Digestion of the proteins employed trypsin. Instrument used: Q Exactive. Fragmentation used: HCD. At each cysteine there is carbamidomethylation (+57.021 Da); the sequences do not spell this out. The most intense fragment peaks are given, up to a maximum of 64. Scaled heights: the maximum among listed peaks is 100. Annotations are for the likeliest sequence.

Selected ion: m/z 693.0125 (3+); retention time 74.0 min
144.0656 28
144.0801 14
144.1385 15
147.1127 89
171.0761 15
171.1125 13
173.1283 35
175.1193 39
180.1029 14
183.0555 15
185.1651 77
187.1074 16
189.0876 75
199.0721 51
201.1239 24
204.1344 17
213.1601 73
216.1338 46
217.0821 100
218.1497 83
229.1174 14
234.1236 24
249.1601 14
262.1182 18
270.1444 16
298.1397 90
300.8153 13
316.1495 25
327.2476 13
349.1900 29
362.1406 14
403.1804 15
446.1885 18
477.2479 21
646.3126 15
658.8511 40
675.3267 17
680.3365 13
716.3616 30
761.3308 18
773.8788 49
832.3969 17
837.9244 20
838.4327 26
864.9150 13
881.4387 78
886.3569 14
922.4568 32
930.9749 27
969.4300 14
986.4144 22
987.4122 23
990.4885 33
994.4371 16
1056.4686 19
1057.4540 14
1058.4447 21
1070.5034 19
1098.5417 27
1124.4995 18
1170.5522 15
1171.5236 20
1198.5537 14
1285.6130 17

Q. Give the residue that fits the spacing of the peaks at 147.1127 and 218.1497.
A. The interval measures 71.0370 and matches alanine (A), residue mass 71.0371.

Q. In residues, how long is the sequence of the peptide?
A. 19 residues long.

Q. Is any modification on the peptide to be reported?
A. Yes, it bears deamidation on N7.

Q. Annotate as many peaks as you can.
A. y1 +K 147.1127, y2 +A 218.1497, y3 +M 349.1900, y4 +Q 477.2479, y9 990.4885, y12^2 +GIR 658.8511, y13^2 +N(deam) 716.3616, y14^2 +D 773.8788, y15^2 +K 837.9244, y16^2 +S 881.4387, y17^2 +V 930.9749, b2 +DT 217.0821, b3 +V 316.1495, b4 +S 403.1804, b7 +KDN(deam) 761.3308, b16^2 864.9150, y2-17 201.1239, y17-17^2 922.4568, b2-18 199.0721, b3-18 298.1397, b10-17 1070.5034, a2 189.0876, int. GI 171.1125, int. VS 187.1074, int. SK 216.1338, int. SKDN(deam) 446.1885, y15^2 isotope 838.4327

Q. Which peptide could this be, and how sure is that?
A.
  DTVSKDN(deam)GIRPSSLEQMAK: 0.99

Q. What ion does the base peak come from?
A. The ion observed at m/z 217.0821 is b2. It represents the first 2 residues (DT), charge 1+.

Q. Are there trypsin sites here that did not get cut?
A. 1, C-terminal to K5.

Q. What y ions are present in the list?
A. y1, y2, y3, y4, y9, y12, y13, y14, y15, y16 and y17.